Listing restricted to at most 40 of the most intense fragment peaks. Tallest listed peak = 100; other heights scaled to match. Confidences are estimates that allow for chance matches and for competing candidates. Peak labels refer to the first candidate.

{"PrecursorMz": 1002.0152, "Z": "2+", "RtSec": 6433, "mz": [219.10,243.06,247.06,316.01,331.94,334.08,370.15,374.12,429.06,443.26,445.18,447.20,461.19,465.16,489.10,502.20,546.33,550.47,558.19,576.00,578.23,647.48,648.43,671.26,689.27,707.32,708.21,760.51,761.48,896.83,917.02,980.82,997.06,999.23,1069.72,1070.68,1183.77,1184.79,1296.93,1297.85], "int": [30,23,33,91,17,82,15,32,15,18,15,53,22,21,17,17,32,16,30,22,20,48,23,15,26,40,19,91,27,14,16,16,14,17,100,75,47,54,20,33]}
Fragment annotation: 219.10: a2 | 243.06: y2-NH3 | 247.06: b2 | 316.01: b3-H2O | 334.08: b3 | 374.12: y4 | 447.20: b4-H2O | 465.16: b4 | 489.10: y5 | 546.33: y6 | 550.47: a5 | 578.23: b5 | 647.48: y7 | 648.43: y7 M+1 | 689.27: b6-H2O | 707.32: b6 | 708.21: b6 M+1 | 760.51: y8 | 761.48: y8 M+1 | 1069.72: y11 | 1070.68: y11 M+1 | 1183.77: y12 | 1296.93: y13
Candidate peptides:
1. DMSMLEINPLVLTGDGGLK [very high]
Modifications: none
Cleavages seen: 12 of 18
Precursor neutral mass: 2002.016 Da
Residues whose order the peaks leave open: D1-M2, P9-V11, G16-K19

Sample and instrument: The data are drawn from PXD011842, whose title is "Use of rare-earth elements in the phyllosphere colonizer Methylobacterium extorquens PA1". The sample derives from Methylorubrum extorquens PA1. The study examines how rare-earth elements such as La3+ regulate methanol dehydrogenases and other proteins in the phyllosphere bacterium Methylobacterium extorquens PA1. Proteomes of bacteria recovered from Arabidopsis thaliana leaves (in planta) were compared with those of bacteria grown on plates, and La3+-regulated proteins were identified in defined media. Conditions of this sample: strain: PA1; material: bacterial cells; setting: in planta (Arabidopsis thaliana phyllosphere). The sample was digested using trypsin. Which instrument and fragmentation? Orbitrap Fusion and HCD. MS2 resolution: low (0.5 m/z tolerance).